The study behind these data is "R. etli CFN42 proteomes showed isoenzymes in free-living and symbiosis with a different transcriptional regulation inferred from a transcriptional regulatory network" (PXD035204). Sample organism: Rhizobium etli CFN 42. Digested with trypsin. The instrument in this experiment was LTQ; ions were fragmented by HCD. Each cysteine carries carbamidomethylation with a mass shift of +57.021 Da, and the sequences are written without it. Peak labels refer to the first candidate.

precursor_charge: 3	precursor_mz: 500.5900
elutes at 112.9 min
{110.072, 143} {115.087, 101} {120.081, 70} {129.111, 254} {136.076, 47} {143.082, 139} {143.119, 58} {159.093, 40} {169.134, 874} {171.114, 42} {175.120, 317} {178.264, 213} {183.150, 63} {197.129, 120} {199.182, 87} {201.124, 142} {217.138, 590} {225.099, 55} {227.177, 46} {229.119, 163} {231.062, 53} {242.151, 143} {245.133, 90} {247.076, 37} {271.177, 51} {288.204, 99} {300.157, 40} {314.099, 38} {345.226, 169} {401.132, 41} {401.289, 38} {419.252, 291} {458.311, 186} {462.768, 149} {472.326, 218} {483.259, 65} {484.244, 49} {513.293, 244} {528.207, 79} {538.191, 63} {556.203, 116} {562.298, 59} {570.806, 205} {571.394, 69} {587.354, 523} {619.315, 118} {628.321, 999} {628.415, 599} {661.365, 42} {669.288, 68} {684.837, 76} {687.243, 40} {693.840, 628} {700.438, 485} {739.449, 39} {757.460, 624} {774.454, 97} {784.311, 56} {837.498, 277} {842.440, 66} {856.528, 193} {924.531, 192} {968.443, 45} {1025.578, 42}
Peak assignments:
175.120 y1 +R
288.204 y2 +L
401.289 y3 +I
472.326 y4 +A
587.354 y5 +D
700.438 y6 +I
837.498 y7 +H
419.252 y7^2
924.531 y8 +S
462.768 y8^2
1025.578 y9 +T
513.293 y9^2
570.806 y10^2 +D
628.321 y11^2 +D
693.840 y12^2 +M
245.133 b2 +LM
271.177 y2-17
562.298 y10-17^2
619.315 y11-18^2
684.837 y12-18^2
217.138 a2
199.182 int IL-28
201.124 int ID-28
225.099 int SH
227.177 int IL
229.119 int ID
231.062 int DD
247.076 int MD
300.157 int IDA
110.072 immonium H
Sequence: LMDDTSHIDAILR, almost certain, 99%
Calculated monoisotopic mass: 1498.7450 Da
Precursor error: +2.1 ppm
Bonds covered: 12 of 12
Taxon: Rhizobium etli
Probably co-isolated: AAVEGILGIR/2 at m/z 499.80, with b2 143.082, b3 242.151, y3 345.226, y4 458.311, y5 571.394, y6 628.415, y7 757.460, y8 856.528